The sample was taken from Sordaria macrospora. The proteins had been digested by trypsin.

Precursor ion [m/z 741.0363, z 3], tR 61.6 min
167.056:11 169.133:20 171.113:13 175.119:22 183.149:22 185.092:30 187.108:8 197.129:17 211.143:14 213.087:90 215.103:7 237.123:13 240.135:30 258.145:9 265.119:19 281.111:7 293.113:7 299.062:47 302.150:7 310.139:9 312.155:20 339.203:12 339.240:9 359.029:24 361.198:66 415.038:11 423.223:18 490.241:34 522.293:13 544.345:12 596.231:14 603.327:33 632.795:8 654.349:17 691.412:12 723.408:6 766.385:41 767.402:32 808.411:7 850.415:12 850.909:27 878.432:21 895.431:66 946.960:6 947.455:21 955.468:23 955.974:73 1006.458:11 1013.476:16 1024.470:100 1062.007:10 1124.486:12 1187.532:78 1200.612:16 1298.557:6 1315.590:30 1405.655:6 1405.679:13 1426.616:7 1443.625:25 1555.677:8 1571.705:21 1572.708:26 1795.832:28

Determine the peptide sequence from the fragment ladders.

Taking the precursor at m/z 741.0363 with its charge of 3+, we get a neutral mass of 2220.087 Da.

The y ions, taken from the C-terminus, build up from water plus a proton (19.018):
y1 175.119: +156.101 = R
y2 361.198: +186.079 = W
y3 490.241: +129.043 = E
y4 603.327: +113.086 = L/I
y5 766.385: +163.058 = Y
y6 895.431: +129.046 = E
y7 1024.470: +129.039 = E
y8 1187.532: +163.062 = Y
y9 1315.590: +128.058 = Q
y11 1571.705: +256.115 = a mass that would fit Q + Q
What is left from the last y ion to MH+: 649.39 = a gap, left open

The b ladder begins at 1.007 (a proton) and is read from the N-terminus:
b2 197.129: +196.122 = a gap (could be P + V, in either order)
b3 312.155: +115.026 = D
b5 522.293: +210.138 = a gap (could be L/I + P, in either order)

Across the two ladders, b 522.293 to the complement of y 1571.705: 128.10 = K

So far the sequence reads (196.122 Da)D(210.138 Da)K(256.115 Da)QYEEYLEWR, with masses in place of the unread parts. I and L are not distinguished.

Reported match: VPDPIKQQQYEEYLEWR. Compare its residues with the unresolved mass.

196.122 = VP (calculated 196.121)
210.138 = PI (calculated 210.137)
256.115 = QQ (calculated 256.117)
Peptide mass: 2220.085 Da (calculated).

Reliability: secure
Peak identities:
175.119: y(1)
361.198: y(2)
490.241: y(3)
603.327: y(4)
766.385: y(5)
895.431: y(6)
1024.470: y(7)
1187.532: y(8)
1315.590: y(9)
1571.705: y(11)
850.415: y(12)++
955.468: y(14)++
197.129: b(2)
312.155: b(3)
522.293: b(5)
1006.458: y(7)-H2O
1298.557: y(9)-NH3
1426.616: y(10)-NH3
946.960: y(14)-NH3++
169.133: a(2)
183.149: PI-CO internal
185.092: PD-CO internal
211.143: PI internal
213.087: PD internal
265.119: YE-CO internal
293.113: YE internal
310.139: PDP internal
339.240: PIK internal
423.223: PDPI internal
1572.708: y(11) isotope